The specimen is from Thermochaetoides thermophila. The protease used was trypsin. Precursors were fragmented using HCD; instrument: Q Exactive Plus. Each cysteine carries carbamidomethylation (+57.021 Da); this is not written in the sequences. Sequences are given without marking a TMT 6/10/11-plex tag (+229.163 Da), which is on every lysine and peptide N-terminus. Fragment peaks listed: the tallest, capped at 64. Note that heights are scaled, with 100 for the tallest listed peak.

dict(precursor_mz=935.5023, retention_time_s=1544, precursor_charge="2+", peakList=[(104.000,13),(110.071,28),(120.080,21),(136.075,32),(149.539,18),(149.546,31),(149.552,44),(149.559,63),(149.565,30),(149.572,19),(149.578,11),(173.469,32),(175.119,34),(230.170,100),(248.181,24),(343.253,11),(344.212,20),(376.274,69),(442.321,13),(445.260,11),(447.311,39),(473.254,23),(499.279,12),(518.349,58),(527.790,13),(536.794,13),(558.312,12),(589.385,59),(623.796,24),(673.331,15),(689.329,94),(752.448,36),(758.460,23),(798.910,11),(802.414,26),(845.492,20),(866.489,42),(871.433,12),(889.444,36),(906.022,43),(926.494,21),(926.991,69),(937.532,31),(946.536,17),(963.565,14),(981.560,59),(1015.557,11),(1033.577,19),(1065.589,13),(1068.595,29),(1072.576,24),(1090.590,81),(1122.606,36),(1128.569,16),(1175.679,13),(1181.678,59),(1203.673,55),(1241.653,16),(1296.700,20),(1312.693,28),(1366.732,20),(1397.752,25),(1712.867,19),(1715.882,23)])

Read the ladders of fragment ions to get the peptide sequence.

Precursor at m/z 935.5023 and 2+, hence neutral mass 1868.990 Da.

y series, read from the C-terminus, beginning at water plus a proton (19.018):
y1 175.119: +156.101 = R
y(n) 558.312: +383.193 = an unassigned stretch
y(n) 981.560: +423.248 = an unassigned stretch
y(n) 1068.595: +87.035 = S
y(n) 1181.678: +113.083 = L/I
y(n) 1296.700: +115.022 = D
y(n) 1397.752: +101.052 = T
Delta mass, final y ion to intact peptide (MH+): 472.25 = possibly D + Q, or E + N, or G + W, after taking off the terminal +229.16 (order not shown)

b ladder, read from the N-terminal end, beginning with a proton (1.007):
b1 344.212: +343.205 = N with the terminal +229.16
b2 473.254: +129.042 = E
b4 689.329: +216.075 = possibly D + T, or E + S (order not shown)
b5 802.414: +113.085 = L/I
b6 889.444: +87.030 = S
b(n) 1128.569: +239.125 = an unassigned stretch
b(n) 1241.653: +113.084 = L/I
b(n) 1312.693: +71.040 = A

Putting the steps together: NETDLS(239.125 Da)LA(383.193 Da)R. This is not a full sequence. L is written for L/I.

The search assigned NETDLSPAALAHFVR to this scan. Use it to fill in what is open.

Gap 239.125 -> PAA (239.127)
Gap 383.193 -> HFV (383.196)
The peptide's calculated mass is 1868.995 Da.

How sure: 99%
Fragment annotation: y1 175.119 | y4 558.312 | y9 981.560 | y10 1068.595 | y11 1181.678 | y12 1296.700 | y13 1397.752 | b1 344.212 | b2 473.254 | b4 689.329 | b5 802.414 | b6 889.444 | b9 1128.569 | b10 1241.653 | b11 1312.693 | b13^2+ 798.910 | b6-H2O 871.433 | a2 445.260 | prec-H2O^2+ 926.494 | prec-NH3^2+ 926.991 | immonium H 110.071 | immonium F 120.080 | whole tag 230.170
Another precursor seems to contribute: IVNTTSTSGIYGNFGQANYAAAK, 3+, precursor 936.16. Ions: y1 376.274 | b2 442.321 | y2 447.311 | y3 518.349 | y4 589.385 | y5 752.448 | b5 758.460 | b6 845.492 | y6 866.489 | y7 937.532 | b7 946.536 | b8 1033.577 | y8 1065.589 | b9 1090.590 | y9 1122.606 | b10 1203.673 | b11 1366.732